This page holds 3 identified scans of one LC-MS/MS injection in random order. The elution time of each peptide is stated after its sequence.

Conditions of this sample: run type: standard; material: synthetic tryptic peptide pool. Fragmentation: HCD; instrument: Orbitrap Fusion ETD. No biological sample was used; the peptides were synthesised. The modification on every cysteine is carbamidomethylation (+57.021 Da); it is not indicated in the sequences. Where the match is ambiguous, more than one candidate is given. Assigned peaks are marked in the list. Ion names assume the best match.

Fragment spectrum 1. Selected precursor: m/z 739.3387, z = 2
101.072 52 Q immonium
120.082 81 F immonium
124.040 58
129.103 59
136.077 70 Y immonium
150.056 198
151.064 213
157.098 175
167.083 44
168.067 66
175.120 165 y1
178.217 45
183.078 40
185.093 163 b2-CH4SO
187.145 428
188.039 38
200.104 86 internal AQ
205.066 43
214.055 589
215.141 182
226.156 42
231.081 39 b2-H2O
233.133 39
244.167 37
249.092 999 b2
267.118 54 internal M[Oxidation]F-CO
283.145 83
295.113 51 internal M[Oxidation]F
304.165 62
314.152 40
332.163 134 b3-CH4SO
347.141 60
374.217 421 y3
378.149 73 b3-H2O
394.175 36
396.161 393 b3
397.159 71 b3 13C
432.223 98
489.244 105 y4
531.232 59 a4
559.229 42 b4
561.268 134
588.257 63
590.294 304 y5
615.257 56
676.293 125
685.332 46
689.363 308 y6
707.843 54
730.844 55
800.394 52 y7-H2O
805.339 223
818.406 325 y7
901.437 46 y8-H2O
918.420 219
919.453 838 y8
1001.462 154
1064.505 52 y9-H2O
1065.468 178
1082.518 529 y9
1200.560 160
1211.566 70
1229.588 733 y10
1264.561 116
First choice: TM[Oxidation]FYTEVTDAQR (very strong, 99%)
RT: 31.6 min

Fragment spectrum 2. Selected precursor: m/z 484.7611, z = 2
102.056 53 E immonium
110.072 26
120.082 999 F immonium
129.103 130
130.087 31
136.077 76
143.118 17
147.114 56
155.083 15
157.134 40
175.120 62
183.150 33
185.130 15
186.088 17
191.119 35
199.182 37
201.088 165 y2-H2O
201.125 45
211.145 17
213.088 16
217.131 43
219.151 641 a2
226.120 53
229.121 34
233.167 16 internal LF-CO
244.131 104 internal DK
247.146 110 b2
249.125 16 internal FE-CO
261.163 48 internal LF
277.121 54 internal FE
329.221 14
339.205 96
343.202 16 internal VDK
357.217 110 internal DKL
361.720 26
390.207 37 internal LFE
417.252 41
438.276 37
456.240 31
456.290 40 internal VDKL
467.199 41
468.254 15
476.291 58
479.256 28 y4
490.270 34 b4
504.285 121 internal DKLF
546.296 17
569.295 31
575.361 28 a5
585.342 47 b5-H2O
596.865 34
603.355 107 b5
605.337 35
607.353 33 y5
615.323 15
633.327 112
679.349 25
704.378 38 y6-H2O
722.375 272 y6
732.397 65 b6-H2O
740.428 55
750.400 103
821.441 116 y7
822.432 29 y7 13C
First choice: FVDKLFEA (very strong, 99%)
RT: 42.0 min

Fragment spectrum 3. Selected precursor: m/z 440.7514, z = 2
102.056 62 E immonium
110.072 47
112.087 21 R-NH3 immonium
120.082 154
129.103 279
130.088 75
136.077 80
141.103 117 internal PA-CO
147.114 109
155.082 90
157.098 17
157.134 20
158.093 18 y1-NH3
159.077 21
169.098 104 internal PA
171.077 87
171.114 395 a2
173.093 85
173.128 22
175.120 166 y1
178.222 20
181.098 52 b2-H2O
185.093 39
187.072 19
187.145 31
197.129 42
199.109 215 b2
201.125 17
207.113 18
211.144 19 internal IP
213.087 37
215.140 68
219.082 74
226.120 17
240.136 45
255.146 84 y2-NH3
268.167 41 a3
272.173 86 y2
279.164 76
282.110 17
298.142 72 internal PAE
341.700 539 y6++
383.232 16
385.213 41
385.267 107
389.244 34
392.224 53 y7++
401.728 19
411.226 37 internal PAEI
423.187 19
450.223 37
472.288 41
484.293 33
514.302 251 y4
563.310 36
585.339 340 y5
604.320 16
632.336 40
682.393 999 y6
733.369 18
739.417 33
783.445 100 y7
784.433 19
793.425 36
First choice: PTPAEIPR (very strong, 99%)
RT: 24.0 min